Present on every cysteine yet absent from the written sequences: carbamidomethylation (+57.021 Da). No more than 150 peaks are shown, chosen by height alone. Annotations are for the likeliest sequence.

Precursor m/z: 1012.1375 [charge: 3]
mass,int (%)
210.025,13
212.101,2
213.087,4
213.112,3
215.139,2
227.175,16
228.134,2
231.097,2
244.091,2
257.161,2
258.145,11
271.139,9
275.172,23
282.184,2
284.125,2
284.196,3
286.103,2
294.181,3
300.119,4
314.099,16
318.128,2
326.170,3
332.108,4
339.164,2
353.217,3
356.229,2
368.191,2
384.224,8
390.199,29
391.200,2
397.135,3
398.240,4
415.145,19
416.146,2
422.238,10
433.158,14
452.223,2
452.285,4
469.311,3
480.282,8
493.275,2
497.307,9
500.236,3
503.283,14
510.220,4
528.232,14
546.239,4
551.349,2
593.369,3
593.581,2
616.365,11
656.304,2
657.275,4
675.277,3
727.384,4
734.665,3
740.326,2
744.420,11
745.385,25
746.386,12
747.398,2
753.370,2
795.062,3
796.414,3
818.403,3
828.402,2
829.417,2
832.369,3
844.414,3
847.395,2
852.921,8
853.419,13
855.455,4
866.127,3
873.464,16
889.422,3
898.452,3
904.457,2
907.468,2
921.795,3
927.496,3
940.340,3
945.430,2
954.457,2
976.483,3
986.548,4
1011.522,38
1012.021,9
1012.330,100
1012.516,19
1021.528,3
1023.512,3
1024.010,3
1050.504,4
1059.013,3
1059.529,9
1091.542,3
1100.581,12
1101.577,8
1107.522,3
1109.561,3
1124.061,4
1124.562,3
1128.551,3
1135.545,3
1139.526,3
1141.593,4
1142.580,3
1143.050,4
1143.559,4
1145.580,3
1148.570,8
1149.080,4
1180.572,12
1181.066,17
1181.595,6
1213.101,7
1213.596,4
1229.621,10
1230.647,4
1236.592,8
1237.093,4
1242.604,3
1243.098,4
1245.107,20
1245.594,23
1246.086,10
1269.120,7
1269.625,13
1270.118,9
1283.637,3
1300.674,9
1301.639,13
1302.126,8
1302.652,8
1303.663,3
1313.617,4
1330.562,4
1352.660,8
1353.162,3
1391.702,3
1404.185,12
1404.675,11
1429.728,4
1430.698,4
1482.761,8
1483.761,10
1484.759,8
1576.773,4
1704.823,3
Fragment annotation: 275.172 = y2 | 390.199 = y3 | 503.283 = y4 | 616.365 = y5 | 744.420 = y6 | 873.464 = y7 | 986.548 = y8 | 1100.581 = y9 | 1229.621 = y10 | 1300.674 = y11 | 1429.728 = y12 | 1576.773 = y13 | 1704.823 = y14 | 852.921 = y14²⁺ | 1023.512 = y17²⁺ | 1059.013 = y18²⁺ | 1180.572 = y20²⁺ | 1245.107 = y21²⁺ | 1301.639 = y22²⁺ | 332.108 = b3 | 433.158 = b4 | 546.239 = b5 | 675.277 = b6 | 1330.562 = b12 | 257.161 = y2-H2O | 258.145 = y2-NH3 | 727.384 = y6-NH3 | 855.455 = y7-H2O | 1283.637 = y11-NH3 | 844.414 = y14-NH3²⁺ | 1050.504 = y18-NH3²⁺ | 1148.570 = y20-CH4SO²⁺ | 1213.101 = y21-CH4SO²⁺ | 1236.592 = y21-NH3²⁺ | 314.099 = b3-H2O | 415.145 = b4-H2O | 528.232 = b5-H2O | 657.275 = b6-H2O | 213.087 = int(ET-H2O) | 215.139 = int(TL) | 227.175 = int(LI) | 228.134 = int(NI) | 231.097 = int(ET) | 244.091 = int(EN) | 300.119 = int(SET-H2O) | 318.128 = int(SET) | 356.229 = int(NIK) | 391.200 = y3 13C | 416.146 = b4-H2O 13C | 853.419 = y14²⁺ 13C | 1024.010 = y17²⁺ 13C | 1101.577 = y9 13C | 1149.080 = y20-CH4SO²⁺ 13C | 1181.066 = y20²⁺ 13C | 1213.596 = y21-CH4SO²⁺ 13C | 1237.093 = y21-NH3²⁺ 13C
Proposed sequence: DSETLENEANNIKM[Oxidation]EAENLEQLIDQK, highly likely, 90%
Mods: oxidation on M14
Elemental formula: C124H204N34O52S
Calculated monoisotopic mass: 3033.4085 Da
Precursor mass error: -5.9 ppm
Bond coverage: 19 of 25
Taxon: Homo sapiens
Residues the ladder does not order: D1-E3, N7-E8, N10-I12, Q25-K26

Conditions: organism=Homo sapiens. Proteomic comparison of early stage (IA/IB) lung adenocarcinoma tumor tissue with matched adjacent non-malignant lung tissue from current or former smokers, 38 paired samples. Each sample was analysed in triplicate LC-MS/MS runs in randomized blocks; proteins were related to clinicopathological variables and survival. The fragmentation method was HCD.